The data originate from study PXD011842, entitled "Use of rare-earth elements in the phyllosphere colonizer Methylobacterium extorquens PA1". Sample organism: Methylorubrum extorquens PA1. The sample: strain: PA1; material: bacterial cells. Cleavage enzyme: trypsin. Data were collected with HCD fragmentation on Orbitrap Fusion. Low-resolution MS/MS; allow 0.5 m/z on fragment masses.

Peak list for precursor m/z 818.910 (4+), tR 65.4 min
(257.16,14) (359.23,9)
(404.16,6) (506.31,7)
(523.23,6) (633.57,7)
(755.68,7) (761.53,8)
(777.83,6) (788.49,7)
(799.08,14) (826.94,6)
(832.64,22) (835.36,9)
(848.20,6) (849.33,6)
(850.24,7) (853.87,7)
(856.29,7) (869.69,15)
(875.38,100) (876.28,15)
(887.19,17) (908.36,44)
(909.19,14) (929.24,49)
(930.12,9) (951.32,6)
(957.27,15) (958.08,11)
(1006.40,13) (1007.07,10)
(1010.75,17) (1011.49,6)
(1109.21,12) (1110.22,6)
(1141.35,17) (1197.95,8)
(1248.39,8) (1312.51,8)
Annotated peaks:
  929.24 y(17)²⁺
  1010.75 y(18)²⁺ +Y
  1141.35 y(20)²⁺ +NM(ox)
  1197.95 y(21)²⁺ +L
  799.08 y(21)³⁺
  1248.39 y(22)²⁺ +T
  832.64 y(22)³⁺
  856.29 y(23)³⁺ +A
  1312.51 y(24)²⁺ +G
  875.38 y(24)³⁺
  908.36 y(25)³⁺ +V
  957.27 y(26)³⁺ +F
  1006.40 y(27)³⁺ +F
  257.16 b(3) +AGQ
  404.16 b(4) +F
  887.19 b(24)³⁺
  523.23 a(5)
Sequence: AGQFFVGATLNM(ox)YPGPKGDRQNYEGLGQIK
ID confidence: strong
PTMs: oxidation on M12
Elemental formula: C146H222N40O44S
Theoretical neutral mass: 3271.6084 Da
Matched intensity: 65%
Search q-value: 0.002
Order not shown by the fragments: A1-Q3, N11-M12, P14-E24, G25-K30